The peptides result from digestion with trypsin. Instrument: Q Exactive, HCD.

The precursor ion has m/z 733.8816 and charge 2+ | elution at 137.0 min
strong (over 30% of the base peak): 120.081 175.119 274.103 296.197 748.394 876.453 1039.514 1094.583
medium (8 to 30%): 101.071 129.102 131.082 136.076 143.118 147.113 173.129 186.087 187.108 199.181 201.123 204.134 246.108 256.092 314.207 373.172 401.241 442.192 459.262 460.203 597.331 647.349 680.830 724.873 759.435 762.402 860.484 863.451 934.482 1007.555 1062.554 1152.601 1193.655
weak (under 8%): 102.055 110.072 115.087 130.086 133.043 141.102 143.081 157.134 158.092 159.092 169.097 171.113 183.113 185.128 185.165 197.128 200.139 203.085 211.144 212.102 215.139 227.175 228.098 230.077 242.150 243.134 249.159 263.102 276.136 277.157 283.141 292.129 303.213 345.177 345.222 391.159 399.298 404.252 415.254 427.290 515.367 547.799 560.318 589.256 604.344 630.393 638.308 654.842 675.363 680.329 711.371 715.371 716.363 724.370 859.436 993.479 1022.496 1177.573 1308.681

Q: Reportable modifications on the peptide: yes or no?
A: Yes. To be listed: carbamidomethylation on the N-terminus.

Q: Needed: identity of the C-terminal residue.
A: R (arginine).

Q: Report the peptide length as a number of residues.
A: Length: 12 residues.

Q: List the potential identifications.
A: (+57.02)-TDVSFTEDVLKR
Reliability: 85%
Other possibilities: none in contention

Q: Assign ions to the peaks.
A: 102.06 (imm. E); 120.08 (imm. F); 131.08 (a1); 158.09 (y1-NH3); 175.12 (y1); 246.11 (a2); 256.09 (b2-H2O); 274.10 (b2); 303.21 (y2); 345.18 (a3); 373.17 (b3); 442.19 (b4-H2O); 460.20 (b4); 515.37 (y4); 547.80 (y9^2); 589.26 (b5-H2O); 597.33 (y10^2); 630.39 (y5); 638.31 (b11-NH3^2); 654.84 (y11^2); 724.87 (parent-H2O^2); 759.44 (y6); 860.48 (y7); 1007.56 (y8); 1094.58 (y9); 1193.66 (y10); 1308.68 (y11)

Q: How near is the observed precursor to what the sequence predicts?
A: Expected m/z 733.8779; deviation +5.0 ppm.

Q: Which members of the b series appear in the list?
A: b2, b3 and b4.

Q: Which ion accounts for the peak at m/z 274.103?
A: m/z 274.103 is labelled b2, which refers to the first 2 residues (TD), charge 1+.